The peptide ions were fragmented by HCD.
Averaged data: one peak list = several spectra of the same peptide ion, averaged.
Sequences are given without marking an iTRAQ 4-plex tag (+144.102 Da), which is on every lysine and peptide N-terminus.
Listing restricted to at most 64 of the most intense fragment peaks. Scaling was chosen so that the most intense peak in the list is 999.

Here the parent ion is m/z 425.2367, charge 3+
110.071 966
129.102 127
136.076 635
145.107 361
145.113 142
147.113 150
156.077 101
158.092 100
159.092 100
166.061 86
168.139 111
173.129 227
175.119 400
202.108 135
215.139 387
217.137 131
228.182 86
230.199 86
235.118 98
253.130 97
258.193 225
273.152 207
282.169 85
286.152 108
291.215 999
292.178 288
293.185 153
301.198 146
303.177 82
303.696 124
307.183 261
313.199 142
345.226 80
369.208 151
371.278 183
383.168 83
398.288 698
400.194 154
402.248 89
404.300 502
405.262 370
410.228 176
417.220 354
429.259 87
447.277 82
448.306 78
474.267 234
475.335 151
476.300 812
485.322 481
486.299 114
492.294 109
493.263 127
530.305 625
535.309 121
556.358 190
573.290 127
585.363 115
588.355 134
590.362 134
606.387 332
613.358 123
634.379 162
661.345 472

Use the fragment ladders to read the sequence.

The precursor is at m/z 425.2367, its charge is 3+, and its neutral mass is 1272.688 Da.

y ladder from the C-terminus, baseline water + proton = 19.018:
y1 175.119: +156.101 = R
y2 303.177: +128.058 = Q
y3 417.220: +114.043 = N
y4 530.305: +113.085 = L/I
y5 661.345: +131.040 = M
MH+ - last y ion: 612.35 = residues not identified by this step

Here is the b series, read from the N-terminus and starting from a proton (1.007):
b1 292.178: +291.171 = F with the terminal +144.10
b2 405.262: +113.084 = L/I
b3 476.300: +71.038 = A
b4 613.358: +137.058 = H

The peptide that matches is FIAHMINQR, with a calculated mass of 1272.688 Da. These steps cannot tell L from I.

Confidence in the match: secure, 99%
Peak annotations:
- 175.119: y1
- 303.177: y2
- 417.220: y3
- 530.305: y4
- 661.345: y5
- 292.178: b1
- 405.262: b2
- 476.300: b3
- 613.358: b4
- 307.183: b4²⁺
- 158.092: y1-NH3
- 286.152: y2-NH3
- 400.194: y3-NH3
- 448.306: a3
- 585.363: a4
- 110.071: imm(H)
- 145.107: cleaved tag